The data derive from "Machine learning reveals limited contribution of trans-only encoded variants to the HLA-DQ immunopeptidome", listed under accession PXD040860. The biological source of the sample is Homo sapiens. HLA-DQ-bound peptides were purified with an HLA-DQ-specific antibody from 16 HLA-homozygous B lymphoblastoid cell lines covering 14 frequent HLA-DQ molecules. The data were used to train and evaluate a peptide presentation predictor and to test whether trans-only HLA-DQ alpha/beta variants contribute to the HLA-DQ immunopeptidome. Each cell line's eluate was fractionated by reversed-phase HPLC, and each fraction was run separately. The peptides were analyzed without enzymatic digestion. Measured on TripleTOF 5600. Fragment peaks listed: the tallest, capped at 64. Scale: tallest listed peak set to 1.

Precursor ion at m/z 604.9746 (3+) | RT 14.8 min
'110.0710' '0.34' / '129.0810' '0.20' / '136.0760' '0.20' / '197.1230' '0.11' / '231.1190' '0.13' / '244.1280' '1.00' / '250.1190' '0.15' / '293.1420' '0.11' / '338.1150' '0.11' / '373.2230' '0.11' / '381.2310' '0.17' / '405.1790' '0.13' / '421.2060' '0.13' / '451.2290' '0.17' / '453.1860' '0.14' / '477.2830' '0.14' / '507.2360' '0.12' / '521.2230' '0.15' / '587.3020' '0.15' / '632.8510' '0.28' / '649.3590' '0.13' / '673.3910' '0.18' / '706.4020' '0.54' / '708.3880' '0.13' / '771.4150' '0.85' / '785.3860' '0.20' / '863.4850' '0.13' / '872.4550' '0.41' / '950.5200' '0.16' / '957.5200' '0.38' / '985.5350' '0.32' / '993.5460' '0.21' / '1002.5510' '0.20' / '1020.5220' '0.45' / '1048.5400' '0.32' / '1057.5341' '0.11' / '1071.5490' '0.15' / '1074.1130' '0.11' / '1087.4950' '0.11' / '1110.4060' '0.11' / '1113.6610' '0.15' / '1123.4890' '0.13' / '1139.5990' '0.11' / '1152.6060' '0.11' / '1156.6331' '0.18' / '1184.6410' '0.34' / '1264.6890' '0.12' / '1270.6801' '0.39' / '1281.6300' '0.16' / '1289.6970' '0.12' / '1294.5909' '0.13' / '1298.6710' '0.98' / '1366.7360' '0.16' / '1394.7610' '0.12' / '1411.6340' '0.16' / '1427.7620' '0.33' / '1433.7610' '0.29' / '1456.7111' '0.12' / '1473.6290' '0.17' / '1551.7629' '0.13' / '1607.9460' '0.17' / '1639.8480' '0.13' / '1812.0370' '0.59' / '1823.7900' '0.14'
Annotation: 244.1280 y2, 993.5460 y8, 1264.6890 y11, 632.8510 y11++, 1427.7620 y12, 771.4150 y13++, 1456.7111 b13, 785.3860 b14++, 587.3020 b11-H2O++, 1551.7629 b14-H2O, 110.0710 imm. H, 136.0760 imm. Y
First choice: DGVNYASITRNQHIPQ
Match probability: 90%
Also possible: none
Calculated mass: 1811.8915 Da
Bonds covered: 6 of 15
Protein: Cathepsin Z (CTSZ, Q9UBR2)
Taxon: Homo sapiens
Measured neutral mass: 1811.902 Da